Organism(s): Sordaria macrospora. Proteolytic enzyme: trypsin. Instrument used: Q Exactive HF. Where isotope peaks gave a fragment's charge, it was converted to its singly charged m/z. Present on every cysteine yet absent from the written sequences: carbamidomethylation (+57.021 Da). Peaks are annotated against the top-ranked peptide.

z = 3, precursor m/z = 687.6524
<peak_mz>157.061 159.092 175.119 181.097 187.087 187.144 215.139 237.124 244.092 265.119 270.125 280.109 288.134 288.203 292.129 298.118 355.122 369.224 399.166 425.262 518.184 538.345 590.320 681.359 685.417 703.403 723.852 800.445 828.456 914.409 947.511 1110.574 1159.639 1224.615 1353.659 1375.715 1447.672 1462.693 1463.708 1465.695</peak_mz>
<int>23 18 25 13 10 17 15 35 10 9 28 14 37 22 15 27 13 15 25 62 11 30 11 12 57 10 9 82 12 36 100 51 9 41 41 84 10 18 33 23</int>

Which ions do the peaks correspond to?
y1 at 175.12, y2 at 288.20, y3 at 425.26, y4 at 538.35, y5 at 685.42, y6 at 800.45, y7 at 947.51, y8 at 1110.57, y9 at 1224.62, y10 at 1353.66, y11-H2O at 1463.71, b2-H2O at 298.12, b3-H2O at 399.17, a2 at 288.13, TY-CO internal at 237.12, EN internal at 244.09, TY internal at 265.12, YQ internal at 292.13, immonium W at 159.09

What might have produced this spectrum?
EWTYQENYFDFIHLR
Reliability: 90%
Not ruled out: EWTYQENYFDFIHIR (10%)
I/L variants: identical fragment masses.

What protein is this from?
Methyltransferase (SMACR_09737, A0A8S8ZEK7), residues 210 to 224; number of other genes with the same peptide: 1.

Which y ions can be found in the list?
y1, y2, y3, y4, y5, y6, y7, y8, y9 and y10.

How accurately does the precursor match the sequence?
Calc. m/z 687.6549, error -3.6 ppm.

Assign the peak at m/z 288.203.
Peak at m/z 288.203, assigned y2: the last 2 residues (LR), charge 1+.